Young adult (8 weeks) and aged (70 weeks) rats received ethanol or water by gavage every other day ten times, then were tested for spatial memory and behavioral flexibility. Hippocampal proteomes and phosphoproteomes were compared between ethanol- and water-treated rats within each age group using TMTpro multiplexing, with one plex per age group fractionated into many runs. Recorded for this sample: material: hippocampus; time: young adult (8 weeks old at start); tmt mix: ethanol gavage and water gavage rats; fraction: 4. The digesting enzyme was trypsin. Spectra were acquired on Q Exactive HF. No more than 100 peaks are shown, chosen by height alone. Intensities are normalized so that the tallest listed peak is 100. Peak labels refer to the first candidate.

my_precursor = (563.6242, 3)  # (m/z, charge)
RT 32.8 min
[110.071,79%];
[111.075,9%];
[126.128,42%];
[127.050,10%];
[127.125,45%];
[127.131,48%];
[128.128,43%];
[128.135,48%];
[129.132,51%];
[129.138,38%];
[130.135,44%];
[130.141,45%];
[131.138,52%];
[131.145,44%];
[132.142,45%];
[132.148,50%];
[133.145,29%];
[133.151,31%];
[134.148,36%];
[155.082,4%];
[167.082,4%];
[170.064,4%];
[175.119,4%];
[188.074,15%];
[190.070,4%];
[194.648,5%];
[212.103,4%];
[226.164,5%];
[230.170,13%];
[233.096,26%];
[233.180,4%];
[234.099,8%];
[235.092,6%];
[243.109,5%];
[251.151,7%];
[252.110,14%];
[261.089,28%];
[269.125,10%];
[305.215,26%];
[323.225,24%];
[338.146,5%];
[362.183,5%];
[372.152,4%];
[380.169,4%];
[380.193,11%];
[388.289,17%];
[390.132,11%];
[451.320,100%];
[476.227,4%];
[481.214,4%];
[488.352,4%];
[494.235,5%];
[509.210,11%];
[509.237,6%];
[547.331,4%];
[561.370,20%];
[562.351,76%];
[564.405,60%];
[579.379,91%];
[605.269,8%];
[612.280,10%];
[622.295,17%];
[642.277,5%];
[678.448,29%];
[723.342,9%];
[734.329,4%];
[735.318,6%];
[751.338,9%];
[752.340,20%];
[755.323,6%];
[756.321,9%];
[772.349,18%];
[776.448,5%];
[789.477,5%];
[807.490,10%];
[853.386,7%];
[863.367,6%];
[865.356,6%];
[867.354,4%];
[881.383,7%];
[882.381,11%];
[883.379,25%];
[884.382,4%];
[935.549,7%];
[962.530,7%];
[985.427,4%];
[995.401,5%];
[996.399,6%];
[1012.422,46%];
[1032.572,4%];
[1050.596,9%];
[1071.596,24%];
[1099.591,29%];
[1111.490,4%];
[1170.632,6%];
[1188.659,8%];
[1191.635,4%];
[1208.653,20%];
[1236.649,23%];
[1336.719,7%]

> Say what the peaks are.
{"110.071": "imm. H", "111.075": "imm. H isotope", "126.128": "reporter", "127.125": "reporter", "127.131": "reporter", "128.128": "reporter", "128.135": "reporter", "129.132": "reporter", "129.138": "reporter", "130.135": "reporter", "130.141": "reporter", "131.138": "reporter", "131.145": "reporter", "132.142": "reporter", "132.148": "reporter", "133.145": "reporter", "133.151": "reporter", "134.148": "reporter", "226.164": "y1++", "233.096": "a2", "234.099": "a2 isotope", "261.089": "b2", "305.215": "cleaved tag", "362.183": "int. ELH-H2O", "372.152": "int. NQE", "380.169": "int. HNQ", "380.193": "int. ELH", "390.132": "b3", "451.320": "y1", "494.235": "int. ELHN", "509.210": "int. HNQE", "509.237": "int. EELH", "561.370": "y2-H2O", "579.379": "y2", "678.448": "y3", "789.477": "y4-H2O", "807.490": "y4", "865.356": "b7-NH3", "882.381": "b7", "935.549": "y5", "1032.572": "y6-NH3"}

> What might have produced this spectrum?
MEELHNQEVQK[+304.2071], firm

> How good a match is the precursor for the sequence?
Error in ppm: -1.0 (calculated m/z 563.6247).